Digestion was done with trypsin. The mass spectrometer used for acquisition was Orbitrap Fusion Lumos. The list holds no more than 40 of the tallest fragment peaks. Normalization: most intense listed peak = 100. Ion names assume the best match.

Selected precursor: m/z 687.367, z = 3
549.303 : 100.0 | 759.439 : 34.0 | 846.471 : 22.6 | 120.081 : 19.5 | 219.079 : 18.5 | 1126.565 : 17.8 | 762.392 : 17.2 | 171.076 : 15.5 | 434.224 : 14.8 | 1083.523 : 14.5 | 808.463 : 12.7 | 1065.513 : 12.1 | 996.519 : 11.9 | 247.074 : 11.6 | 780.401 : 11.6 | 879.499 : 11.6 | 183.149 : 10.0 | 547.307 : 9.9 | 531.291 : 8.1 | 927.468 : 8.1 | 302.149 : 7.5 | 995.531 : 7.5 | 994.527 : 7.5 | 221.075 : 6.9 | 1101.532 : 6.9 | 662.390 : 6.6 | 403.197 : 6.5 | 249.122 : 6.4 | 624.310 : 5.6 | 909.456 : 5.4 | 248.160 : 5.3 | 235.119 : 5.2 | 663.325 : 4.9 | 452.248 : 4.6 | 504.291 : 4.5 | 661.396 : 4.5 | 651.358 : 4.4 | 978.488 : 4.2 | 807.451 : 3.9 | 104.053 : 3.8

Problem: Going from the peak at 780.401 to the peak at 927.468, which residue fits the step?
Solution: Gap: 147.067 | Match: phenylalanine (F) | Residue mass: 147.068

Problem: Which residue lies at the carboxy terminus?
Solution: K, that is, lysine.

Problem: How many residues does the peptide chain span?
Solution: Its length is 19 residues.

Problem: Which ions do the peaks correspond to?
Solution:
248.160: y2
452.248: y4
549.303: y5
662.390: y6
759.439: y7
846.471: y8
624.310: b5
780.401: b7
927.468: b8
1101.532: b10
531.291: y5-H2O
663.325: b6-H2O
762.392: b7-H2O
909.456: b8-H2O
1083.523: b10-H2O
249.122: a2
235.119: internal PH
302.149: internal PGF
403.197: internal PGFT
504.291: internal PHLGV
651.358: internal PHLGVF
120.081: imm(F)

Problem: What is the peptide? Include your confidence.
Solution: EFPHLGVFSSLSPIPGFTK
Confidence in the match: 0.99
Also possible: none in contention

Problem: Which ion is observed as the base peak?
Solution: mz=549.303; ion=y5; description=the last 5 residues (PGFTK), charge 1+